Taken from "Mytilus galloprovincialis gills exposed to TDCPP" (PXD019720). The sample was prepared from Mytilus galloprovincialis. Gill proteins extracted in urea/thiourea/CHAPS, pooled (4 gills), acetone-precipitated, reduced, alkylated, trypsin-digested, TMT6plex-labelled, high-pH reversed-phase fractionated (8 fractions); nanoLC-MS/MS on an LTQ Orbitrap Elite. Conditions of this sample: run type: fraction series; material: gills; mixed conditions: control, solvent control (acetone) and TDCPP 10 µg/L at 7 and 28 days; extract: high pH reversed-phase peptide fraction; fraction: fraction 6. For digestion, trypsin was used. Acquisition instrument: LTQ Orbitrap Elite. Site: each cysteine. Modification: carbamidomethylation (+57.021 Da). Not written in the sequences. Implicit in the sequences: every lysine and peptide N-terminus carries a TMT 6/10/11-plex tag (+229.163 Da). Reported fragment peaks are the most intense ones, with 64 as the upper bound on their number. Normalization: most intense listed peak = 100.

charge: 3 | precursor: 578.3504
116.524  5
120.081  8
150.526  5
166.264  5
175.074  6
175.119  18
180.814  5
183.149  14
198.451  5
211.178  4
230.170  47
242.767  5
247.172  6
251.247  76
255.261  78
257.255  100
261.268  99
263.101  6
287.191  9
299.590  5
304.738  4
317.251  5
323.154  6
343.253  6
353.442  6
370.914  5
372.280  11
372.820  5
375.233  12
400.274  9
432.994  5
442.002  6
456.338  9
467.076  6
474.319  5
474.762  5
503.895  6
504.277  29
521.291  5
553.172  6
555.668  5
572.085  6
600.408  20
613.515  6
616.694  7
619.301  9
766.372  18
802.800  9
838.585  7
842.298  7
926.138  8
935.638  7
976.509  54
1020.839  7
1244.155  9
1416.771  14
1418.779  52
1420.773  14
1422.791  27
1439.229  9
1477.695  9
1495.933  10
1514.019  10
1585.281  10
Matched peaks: immonium F at 120.081, y1 at 175.119, tag ion at 230.170, b1 at 287.191, a2 at 372.280, y3 at 375.233, b2 at 400.274, y4 at 504.277, y5 at 619.301, y6 at 766.372, y8 at 976.509
Candidates:
  GLKPIFDESIR	99%
PTMs: only the fixed ones; Chemical formula: C74[13C]8H135N17[15N]2O21; Monoisotopic mass: 1732.0289 Da; Error: +0.3 ppm; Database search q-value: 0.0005; Protein's organism: Mytilus galloprovincialis; Order not shown by the fragments: P4-I5, S9-I10